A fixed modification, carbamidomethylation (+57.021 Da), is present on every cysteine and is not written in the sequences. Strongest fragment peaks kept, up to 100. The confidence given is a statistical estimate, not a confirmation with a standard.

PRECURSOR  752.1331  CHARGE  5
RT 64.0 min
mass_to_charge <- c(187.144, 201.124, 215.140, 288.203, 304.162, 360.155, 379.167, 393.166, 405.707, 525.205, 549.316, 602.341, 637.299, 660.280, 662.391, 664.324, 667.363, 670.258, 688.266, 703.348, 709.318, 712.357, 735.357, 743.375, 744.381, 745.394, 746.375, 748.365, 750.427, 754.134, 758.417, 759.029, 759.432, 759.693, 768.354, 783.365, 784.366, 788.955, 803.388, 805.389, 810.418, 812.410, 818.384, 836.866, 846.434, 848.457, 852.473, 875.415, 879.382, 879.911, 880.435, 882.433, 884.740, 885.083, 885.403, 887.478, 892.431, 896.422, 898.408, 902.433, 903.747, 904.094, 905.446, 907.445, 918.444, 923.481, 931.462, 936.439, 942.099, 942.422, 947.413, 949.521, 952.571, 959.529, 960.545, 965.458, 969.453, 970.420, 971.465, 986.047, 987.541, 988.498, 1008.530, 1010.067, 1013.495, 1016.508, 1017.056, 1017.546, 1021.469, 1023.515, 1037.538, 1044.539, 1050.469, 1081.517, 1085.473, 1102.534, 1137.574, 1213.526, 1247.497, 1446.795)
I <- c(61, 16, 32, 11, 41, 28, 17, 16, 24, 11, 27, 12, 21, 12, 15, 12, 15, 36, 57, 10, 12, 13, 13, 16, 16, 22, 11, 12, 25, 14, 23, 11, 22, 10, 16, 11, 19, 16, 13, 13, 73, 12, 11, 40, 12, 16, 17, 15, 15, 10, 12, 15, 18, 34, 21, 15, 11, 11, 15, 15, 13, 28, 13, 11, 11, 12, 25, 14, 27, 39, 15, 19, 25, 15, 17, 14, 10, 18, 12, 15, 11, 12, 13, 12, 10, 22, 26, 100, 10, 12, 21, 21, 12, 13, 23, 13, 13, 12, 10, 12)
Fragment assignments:
| m/z | ion |
|---|---|
| 304.16 | y2 |
| 1247.50 | y11 |
| 836.87 | y16++ |
| 1085.47 | y21++ |
| 884.74 | y26+++ |
| 903.75 | y27+++ |
| 942.10 | y28+++ |
| 525.21 | b6 |
| 688.27 | b7 |
| 393.17 | b8++ |
| 670.26 | b7-H2O |
Leading candidate: GAHGDSYPFDGPGNTLAHAFAPGTGLGGDAHFDEDER picked at isotope +1 - 60%; GAHGDSYPFDGPGN[+0.9840]TLAHAFAPGTGLGGDAHFDEDER - 25%
Either deamidation, or the instrument picked a heavier isotope.
Organism: Homo sapiens

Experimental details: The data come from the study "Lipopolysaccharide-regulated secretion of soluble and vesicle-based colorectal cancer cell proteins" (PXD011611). The sample comes from Homo sapiens. Sample conditions: health: colorectal cancer. Proteins were cut into peptides with trypsin. MS2 spectra: HCD, acquired on Q Exactive.